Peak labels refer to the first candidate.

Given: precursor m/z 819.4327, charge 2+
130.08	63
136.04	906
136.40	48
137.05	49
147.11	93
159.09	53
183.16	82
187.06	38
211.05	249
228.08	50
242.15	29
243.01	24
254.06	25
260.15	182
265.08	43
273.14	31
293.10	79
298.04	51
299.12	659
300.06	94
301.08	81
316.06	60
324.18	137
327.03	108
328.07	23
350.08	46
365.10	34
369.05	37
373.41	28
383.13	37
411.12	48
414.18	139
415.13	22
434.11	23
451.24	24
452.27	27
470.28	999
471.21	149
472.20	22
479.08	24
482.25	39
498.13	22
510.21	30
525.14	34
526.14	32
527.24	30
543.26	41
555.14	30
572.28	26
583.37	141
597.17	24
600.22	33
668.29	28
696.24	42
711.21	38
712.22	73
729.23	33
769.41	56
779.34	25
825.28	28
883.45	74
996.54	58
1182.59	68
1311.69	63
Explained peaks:
147.11 y1+ +K
260.15 y2+ +I
470.28 y4+ +PL
583.37 y5+ +I
769.41 y6+ +W
883.45 y7+ +N
996.54 y8+ +L
1182.59 y10+ +GE
1311.69 y11+ +E
327.03 b2+ +YY
130.08 y1-NH3+
242.15 y2-H2O+
452.27 y4-H2O+
299.12 a2+
159.09 W immonium
471.21 y4+ 13C
Putative peptide: YYEGELNWIPLIK
Certainty: 99%
Also possible: -
Mods: none | Theoretical neutral mass: 1636.8501 Da | Error: +0.5 ppm | Intensity explained: 47% | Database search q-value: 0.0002 | Measured neutral mass: 1636.851 Da | Residues the ladder does not order: G4-E5, P10-L11

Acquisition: The digestion used trypsin. Frag. method: HCD. Fragment tolerance: 0.5 m/z.